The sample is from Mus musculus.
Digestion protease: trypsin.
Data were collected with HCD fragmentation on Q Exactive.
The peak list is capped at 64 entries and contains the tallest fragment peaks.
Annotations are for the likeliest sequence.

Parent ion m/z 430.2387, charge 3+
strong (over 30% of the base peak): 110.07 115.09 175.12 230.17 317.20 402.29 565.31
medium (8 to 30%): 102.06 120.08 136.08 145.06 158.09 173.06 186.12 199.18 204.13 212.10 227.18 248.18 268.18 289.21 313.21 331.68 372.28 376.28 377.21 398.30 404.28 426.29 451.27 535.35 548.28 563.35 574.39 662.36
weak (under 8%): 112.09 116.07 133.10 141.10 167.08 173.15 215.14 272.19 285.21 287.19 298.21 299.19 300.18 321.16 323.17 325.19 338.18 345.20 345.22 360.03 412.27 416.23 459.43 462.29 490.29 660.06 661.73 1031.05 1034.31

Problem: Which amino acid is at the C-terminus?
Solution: Arginine, i.e. R.

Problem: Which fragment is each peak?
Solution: 110.07 is immonium H, 230.17 is tag ion, 175.12 is y1, 565.31 is y4, 662.36 is y5, 426.29 is b2-CH4SO, 377.21 is b1, 158.09 is y1-NH3, 136.08 is immonium Y, 563.35 is b3-CH4SO, 451.27 is y3, 548.28 is y4-NH3, 331.68 is y5²⁺, 490.29 is b2, 338.18 is y2, 325.19 is internal PNL, 112.09 is immonium R-NH3, 321.16 is y2-NH3, 323.17 is y5-NH3²⁺, 462.29 is a2

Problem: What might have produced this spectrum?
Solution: [TMT6plex]-M[Oxidation]IHPNLYR
Probability correct: 0.99

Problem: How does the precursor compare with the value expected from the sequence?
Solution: m/z calculated: 430.2393. Resulting error: -1.4 ppm.

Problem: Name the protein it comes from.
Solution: SEC24 homolog B, COPII coat complex component (Sec24b, Q80ZX0), residues 1099 to 1106.